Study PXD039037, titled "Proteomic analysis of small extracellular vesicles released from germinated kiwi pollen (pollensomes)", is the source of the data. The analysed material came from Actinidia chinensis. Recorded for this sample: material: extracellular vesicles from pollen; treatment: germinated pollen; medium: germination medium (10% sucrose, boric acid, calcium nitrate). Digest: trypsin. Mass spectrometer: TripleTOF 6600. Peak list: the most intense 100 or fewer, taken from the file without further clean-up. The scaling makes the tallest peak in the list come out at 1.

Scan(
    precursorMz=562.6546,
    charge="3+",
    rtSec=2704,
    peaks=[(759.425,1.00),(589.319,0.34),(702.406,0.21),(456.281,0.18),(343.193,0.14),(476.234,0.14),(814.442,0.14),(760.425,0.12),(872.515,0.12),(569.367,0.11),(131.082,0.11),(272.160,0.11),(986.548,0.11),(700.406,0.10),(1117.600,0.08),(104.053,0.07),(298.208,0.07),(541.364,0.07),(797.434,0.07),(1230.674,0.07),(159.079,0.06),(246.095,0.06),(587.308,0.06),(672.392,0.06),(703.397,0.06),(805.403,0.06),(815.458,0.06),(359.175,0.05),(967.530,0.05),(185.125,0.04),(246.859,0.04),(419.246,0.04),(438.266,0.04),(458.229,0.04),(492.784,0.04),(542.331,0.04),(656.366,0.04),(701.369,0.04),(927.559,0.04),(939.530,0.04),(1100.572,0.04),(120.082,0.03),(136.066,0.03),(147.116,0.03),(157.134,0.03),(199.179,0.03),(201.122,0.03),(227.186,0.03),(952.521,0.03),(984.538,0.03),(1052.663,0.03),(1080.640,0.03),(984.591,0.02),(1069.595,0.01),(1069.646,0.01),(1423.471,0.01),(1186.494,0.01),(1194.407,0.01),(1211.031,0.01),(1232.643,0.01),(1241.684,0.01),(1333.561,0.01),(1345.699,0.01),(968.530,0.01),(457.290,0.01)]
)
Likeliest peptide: SALAILMNLGLIEEAK [0.99]
Mods: none; Theoretical neutral mass: 1684.9433 Da; Error: -0.8 ppm; Backbone bonds with an ion: 12 of 15; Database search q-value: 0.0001; Protein match: Methylenetetrahydrofolate reductase (CEY00_Acc00387, A0A2R6S0G5); Location: 298-313; Neutral mass: 1684.942 Da; Residues the ladder does not order: S1-A2, E13-A15
Annotated peaks: 759.425 [y7+] | 589.319 [y5+] | 702.406 [y6+] | 456.281 [b5+] | 343.193 [b4+] | 476.234 [y4+] | 814.442 [b8+] | 760.425 [y7+ isotope] | 872.515 [y8+] | 569.367 [b6+] | 131.082 [a2+] | 272.160 [b3+] | 986.548 [y9+] | 700.406 [b7+] | 1117.600 [y10+] | 104.053 [imm M] | 797.434 [b8-NH3+] | 1230.674 [y11+] | 159.079 [b2+] | 672.392 [y12++] | 359.175 [internal-LMN] | 967.530 [b10-NH3+] | 438.266 [b5-H2O+] | 458.229 [y4-H2O+] | 1100.572 [y10-NH3+] | 147.116 [y1+] | 201.122 [y2-NH3+] | 984.538 [b10+] | 968.530 [b10-NH3+ isotope]